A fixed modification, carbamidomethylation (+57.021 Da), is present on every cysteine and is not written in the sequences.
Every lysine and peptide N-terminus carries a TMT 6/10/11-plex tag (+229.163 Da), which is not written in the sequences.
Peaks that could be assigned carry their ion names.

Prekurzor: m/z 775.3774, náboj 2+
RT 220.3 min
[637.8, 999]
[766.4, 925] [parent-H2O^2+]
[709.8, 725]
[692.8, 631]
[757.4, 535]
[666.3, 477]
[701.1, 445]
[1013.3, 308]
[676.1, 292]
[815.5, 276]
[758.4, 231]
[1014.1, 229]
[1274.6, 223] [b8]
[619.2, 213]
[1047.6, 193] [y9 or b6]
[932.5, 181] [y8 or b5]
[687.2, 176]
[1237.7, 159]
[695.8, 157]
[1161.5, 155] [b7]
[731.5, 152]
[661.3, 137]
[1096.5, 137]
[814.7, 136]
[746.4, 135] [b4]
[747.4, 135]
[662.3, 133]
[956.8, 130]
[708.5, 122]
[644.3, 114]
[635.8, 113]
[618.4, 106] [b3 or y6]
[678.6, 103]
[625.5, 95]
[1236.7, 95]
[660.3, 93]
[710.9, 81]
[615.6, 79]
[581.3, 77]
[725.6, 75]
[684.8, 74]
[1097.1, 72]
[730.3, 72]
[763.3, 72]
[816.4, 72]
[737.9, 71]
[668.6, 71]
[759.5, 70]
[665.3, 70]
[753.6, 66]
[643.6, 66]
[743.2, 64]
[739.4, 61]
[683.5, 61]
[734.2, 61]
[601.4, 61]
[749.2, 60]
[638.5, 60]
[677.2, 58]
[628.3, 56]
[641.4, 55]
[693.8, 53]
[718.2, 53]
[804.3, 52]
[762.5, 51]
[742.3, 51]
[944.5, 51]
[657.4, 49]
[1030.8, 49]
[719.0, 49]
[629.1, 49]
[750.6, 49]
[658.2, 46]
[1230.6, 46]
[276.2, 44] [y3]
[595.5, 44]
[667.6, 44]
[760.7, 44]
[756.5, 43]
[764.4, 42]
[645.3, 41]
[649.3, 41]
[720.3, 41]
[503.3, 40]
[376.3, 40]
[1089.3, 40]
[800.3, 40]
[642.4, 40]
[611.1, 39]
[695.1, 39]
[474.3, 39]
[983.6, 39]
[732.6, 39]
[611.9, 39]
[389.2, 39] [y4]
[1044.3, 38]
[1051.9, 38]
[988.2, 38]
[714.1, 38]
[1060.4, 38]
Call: ICDQWDNLGSL - 80%; else other - 20%
Observed mass: 1548.740 Da

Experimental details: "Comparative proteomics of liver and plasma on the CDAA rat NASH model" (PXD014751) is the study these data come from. The sample was sourced from Rattus norvegicus. Recorded for this sample: strain: Han Wistar (RjHan:WI); time: 12 weeks on diet; diet: CDAA and CSAA animals mixed in one TMT plex. The proteins underwent trypsin digestion. The measurements used Orbitrap Fusion Lumos as the mass spectrometer and CID for fragmentation. Expect fragment mass errors of up to 0.5 m/z.